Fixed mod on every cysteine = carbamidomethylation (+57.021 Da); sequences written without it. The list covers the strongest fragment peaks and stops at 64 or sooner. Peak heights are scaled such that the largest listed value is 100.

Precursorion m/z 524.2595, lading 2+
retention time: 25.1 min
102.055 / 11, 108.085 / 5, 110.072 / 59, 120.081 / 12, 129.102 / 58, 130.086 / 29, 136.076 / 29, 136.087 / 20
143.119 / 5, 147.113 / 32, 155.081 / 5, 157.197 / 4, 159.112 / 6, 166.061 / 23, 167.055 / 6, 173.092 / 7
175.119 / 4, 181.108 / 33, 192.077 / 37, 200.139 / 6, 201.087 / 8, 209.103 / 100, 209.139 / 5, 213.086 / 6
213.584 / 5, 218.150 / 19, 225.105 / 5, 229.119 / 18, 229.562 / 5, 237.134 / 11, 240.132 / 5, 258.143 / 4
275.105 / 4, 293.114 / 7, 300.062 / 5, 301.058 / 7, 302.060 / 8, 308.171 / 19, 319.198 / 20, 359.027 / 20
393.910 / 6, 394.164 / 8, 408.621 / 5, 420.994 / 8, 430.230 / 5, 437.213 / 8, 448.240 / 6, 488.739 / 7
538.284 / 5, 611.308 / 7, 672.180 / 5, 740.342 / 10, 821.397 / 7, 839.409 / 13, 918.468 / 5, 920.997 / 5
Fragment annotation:
y1	147.113
y2	218.150
y3	319.198
y4	448.240
y5	611.308
y6	740.342
y7	839.409
y8^2	488.739
b2	209.103
b3	308.171
b4	437.213
y1-H2O	129.102
y1-NH3	130.086
y2-H2O	200.139
y4-H2O	430.230
y7-H2O	821.397
a2	181.108
int. TA-H2O	155.081
int. TA	173.092
int. HV-CO	209.139
int. VE	229.119
int. HV	237.134
int. EY	293.114
Imm-E	102.055
Imm-H	110.072
Imm-Y	136.076
Call: AHVEYETAK
Certainty: 0.99
Modified residues: none
Chemical formula: C46H70N12O16
Explained intensity: 68%

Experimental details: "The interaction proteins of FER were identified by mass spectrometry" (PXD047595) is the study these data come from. In terms of species, the sample is from Arabidopsis thaliana. Recorded for this sample: genotype: FER-GFP transgenic; treatment: FER-GFP pull-down. Enzymatic digestion was performed using trypsin. These are HCD spectra acquired on Q Exactive Plus.